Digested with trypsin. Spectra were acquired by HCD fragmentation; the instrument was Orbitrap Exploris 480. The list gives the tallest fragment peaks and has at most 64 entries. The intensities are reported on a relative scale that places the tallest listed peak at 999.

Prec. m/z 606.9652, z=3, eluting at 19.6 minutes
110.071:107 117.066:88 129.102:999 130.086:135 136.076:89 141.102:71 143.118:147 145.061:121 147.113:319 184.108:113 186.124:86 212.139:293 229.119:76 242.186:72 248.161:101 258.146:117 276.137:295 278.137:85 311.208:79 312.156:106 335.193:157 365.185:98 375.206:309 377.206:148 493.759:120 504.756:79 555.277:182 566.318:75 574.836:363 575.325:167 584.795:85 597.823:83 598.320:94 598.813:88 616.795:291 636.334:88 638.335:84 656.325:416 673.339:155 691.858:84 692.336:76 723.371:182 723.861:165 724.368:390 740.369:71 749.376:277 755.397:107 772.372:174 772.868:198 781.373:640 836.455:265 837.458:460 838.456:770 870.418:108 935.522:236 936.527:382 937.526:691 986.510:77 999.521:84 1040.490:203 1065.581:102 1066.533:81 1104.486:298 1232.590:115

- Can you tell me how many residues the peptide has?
  Length: 17 residues.

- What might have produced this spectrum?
  SGIDTIKSM(+15.99)DVTGYSTK
Est. probability: 0.99

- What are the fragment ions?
  147.113 (y_1), 248.161 (y_2), 335.193 (y_3), 555.277 (y_5), 656.325 (y_6), 755.397 (y_7), 870.418 (y_8), 1104.486 (y_10), 1232.590 (y_11), 616.795 (y_11^2+), 673.339 (y_12^2+), 723.861 (y_13^2+), 781.373 (y_14^2+), 145.061 (b_2), 258.146 (b_3), 129.102 (y_1-H2O), 130.086 (y_1-NH3), 1040.490 (y_10-CH4SO), 584.795 (y_11-CH4SO^2+), 691.858 (y_13-CH4SO^2+), 749.376 (y_14-CH4SO^2+), 772.372 (y_14-H2O^2+), 772.868 (y_14-NH3^2+), 117.066 (a_2), 136.076 (Imm-Y)

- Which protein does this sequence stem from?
  3-oxoacyl-[acyl-carrier-protein] synthase 2 (Amuc_1327, B2UKM8), residues 33 to 49.

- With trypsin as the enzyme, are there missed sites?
  1 altogether: after K7.

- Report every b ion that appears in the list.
  b2 and b3.